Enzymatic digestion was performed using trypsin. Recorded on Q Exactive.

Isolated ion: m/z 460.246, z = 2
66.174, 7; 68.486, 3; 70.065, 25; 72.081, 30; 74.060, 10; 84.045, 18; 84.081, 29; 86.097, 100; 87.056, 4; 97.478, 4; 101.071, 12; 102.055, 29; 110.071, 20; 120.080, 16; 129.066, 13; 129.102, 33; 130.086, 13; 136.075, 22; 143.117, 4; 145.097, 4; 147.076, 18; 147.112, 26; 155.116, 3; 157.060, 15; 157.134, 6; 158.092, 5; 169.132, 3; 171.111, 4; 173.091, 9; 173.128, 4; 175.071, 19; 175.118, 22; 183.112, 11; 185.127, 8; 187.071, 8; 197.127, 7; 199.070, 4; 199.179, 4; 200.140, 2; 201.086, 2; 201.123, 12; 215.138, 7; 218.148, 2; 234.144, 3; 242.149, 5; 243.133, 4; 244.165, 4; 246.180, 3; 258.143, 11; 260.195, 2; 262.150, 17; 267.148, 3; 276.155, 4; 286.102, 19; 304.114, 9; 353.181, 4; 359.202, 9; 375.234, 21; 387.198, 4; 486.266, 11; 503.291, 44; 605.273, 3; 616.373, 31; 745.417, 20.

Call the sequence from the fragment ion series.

Neutral mass 918.477 Da (precursor m/z 460.246, 2+).

Here is the y series, read from the C-terminus and starting from water plus a proton (19.018):
y1 175.118: +156.100 = R
y2 262.150: +87.032 = S
y3 375.234: +113.084 = L/I
y4 503.291: +128.057 = Q
y5 616.373: +113.082 = L/I
y6 745.417: +129.044 = E
End of the y ladder to MH+: 174.07 = perhaps S + S

From a start of one proton (1.007), the b ions read from the N-terminal end:
b2 175.071: +174.064 = perhaps S + S
b3 304.114: +129.043 = E

From these steps alone: [gap 174.064]ELQLSR. Each L may be isoleucine.

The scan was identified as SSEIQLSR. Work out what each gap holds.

Gap 174.064 -> SS (174.064)
The peptide's calculated mass is 918.477 Da.

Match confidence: 0.99
Marked peaks:
- 86.097: L/I immonium
- 503.291: y4
- 616.373: y5
- 102.055: E immonium
- 175.118: y1
- 375.234: y3
- 745.417: y6
- 175.071: b2
- 286.102: b3-H2O
- 147.076: a2
- 84.045: E-H2O immonium
- 262.150: y2
- 157.060: b2-H2O
- 101.071: Q immonium
- 201.123: internal-LS
- 183.112: internal-LS-H2O
- 486.266: y4-NH3
- 304.114: b3
- 215.138: internal-EI-CO
- 158.092: y1-NH3
- 242.149: internal-IQ
- 243.133: internal-EI
- 173.128: internal-LS-CO